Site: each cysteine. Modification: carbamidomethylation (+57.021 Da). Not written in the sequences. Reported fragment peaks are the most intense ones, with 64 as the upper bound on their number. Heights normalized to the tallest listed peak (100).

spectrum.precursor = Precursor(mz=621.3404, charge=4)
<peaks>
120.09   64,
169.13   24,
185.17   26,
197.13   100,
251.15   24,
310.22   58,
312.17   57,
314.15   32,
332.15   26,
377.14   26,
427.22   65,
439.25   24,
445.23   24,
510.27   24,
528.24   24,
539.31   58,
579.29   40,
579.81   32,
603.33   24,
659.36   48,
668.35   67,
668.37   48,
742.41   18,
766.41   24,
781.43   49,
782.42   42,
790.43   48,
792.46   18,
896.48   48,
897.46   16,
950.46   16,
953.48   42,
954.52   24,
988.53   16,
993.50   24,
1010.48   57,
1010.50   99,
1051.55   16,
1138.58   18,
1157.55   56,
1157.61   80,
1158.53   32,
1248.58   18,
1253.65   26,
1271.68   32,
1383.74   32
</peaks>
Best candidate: ETTLITPFPVLLFGGDIEVQHR
Confidence: confident, 99%
Chemical formula: C115H180N28O33 | Monoisotopic mass: 2481.3268 Da | Explained intensity: 50% | Backbone bonds with an ion: 12 of 21 | Protein match: ATP-dependent RNA helicase DHX29 (DHX29, Q7Z478) | Taxon: Homo sapiens | Neutral mass: 2481.332 Da
What each peak is: internal PV-CO 169.13; internal PV 197.13; y2 312.17; b3 332.15; b4-H2O 427.22; b4 445.23; y4 539.31; y10++ 579.29; b6 659.36; y5 668.35; y6 781.43; y14++ 790.43; y8 953.48; y17-NH3++ 954.52; y9 1010.50; y10 1157.55; y11-NH3 1253.65; y12 1383.74

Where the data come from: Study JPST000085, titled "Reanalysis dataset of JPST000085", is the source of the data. The sample material stems from Homo sapiens. Recorded for this sample: strain: 585A1 induced pluripotent stem cell line; material: cells. The peptides come from proteins digested with trypsin. Note that the instrument was TripleTOF 5600.